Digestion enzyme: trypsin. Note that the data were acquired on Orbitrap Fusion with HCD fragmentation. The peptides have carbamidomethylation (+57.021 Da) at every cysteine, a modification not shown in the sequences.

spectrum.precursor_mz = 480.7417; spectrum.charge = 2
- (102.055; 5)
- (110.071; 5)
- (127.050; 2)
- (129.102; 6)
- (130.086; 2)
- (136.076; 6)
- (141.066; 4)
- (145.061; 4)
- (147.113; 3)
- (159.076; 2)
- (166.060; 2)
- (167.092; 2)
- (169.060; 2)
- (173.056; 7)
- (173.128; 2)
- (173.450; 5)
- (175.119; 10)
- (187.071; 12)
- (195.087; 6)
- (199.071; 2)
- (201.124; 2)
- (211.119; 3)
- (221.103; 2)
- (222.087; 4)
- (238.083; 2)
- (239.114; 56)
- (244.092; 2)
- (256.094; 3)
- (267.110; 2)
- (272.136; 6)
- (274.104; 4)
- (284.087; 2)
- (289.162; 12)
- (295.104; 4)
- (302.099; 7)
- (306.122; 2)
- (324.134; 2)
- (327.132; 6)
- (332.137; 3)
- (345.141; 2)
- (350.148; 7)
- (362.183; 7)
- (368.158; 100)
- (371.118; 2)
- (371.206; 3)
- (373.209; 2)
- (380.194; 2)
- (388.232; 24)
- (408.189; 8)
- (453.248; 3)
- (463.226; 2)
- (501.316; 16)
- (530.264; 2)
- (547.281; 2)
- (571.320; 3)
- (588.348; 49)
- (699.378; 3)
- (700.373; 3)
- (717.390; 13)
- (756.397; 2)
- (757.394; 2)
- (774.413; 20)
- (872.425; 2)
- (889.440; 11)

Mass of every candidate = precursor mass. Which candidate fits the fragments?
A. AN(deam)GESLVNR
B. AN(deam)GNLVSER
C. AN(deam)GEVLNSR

Option A, AN(deam)GESLVNR.

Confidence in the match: 99%
Peak identities:
- y1, 175.119
- y2, 289.162
- y3, 388.232
- y4, 501.316
- y5, 588.348
- y6, 717.390
- y7, 774.413
- y8, 889.440
- b2, 187.071
- b3, 244.092
- y2-17, 272.136
- y3-17, 371.206
- y5-17, 571.320
- y6-18, 699.378
- y7-18, 756.397
- b2-18, 169.060
- a2, 159.076
- internal-GES-18, 256.094
- internal-GES, 274.104
- internal-N(deam)GE-18, 284.087
- internal-N(deam)GE, 302.099
- E immonium, 102.055